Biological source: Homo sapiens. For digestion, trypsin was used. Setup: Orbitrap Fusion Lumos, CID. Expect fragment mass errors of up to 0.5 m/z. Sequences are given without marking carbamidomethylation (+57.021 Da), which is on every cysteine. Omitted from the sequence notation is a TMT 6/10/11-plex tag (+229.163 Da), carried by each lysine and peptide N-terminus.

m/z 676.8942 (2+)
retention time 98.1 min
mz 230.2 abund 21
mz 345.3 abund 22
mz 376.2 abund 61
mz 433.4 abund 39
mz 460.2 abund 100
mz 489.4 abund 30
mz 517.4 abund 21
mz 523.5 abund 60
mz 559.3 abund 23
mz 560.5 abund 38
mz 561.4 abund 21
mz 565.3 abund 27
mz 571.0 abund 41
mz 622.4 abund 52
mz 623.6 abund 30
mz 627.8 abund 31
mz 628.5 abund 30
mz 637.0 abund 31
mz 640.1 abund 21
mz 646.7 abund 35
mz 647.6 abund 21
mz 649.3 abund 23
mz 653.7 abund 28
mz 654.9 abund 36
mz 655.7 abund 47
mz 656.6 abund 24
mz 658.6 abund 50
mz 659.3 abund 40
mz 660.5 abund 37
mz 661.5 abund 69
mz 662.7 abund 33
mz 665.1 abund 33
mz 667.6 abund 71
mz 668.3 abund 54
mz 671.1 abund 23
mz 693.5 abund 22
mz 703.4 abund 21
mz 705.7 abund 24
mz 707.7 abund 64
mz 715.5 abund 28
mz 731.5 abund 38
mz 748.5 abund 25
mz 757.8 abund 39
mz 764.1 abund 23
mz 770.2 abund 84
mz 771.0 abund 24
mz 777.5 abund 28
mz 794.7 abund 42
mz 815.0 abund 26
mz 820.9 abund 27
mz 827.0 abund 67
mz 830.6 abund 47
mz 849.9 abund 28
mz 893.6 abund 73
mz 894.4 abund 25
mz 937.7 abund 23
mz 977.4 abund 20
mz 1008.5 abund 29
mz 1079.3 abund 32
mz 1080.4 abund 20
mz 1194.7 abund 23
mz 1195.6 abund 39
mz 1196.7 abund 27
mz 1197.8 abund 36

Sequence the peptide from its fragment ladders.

The precursor appears at m/z 676.8942 with charge 2+; its neutral mass is 1351.774 Da.

y-ion ladder, read starting at the C-terminus, from H2O plus a proton (19.018):
y1 376.2: +357.2 = K(+229.16)
y2 523.5: +147.3 = F
y3 622.4: +98.9 = V
y4 693.5: +71.1 = A
y5 794.7: +101.2 = T
y6 893.6: +98.9 = V
y7 1008.5: +114.9 = D
Interval from the last y ion to the full peptide (MH+): 344.3 = D with the terminal +229.16

The b series goes from the N-terminus, and its starting value is a proton (1.007):
b1 345.3: +344.3 = D with the terminal +229.16
b2 460.2: +114.9 = D
b3 559.3: +99.1 = V
b5 731.5: +172.2 = tentatively A + T, or D + G, order unknown
b6 830.6: +99.1 = V
What remains between the final b ion and the whole peptide (MH+, less water)? 504.2 = tentatively F + K(+229.16), or K(+229.16) + M(+15.99), order unknown

This spectrum was matched to DDVTAVFK, which has a computed mass of 1351.775 Da.

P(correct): 0.99
What each peak is: b_1 345.3; y_1 376.2; b_2 460.2; y_2 523.5; b_3 559.3; y_3 622.4; y_4 693.5; b_5 731.5; y_5 794.7; b_6 830.6; y_6 893.6; y_6 iso1 894.4; y_7 1008.5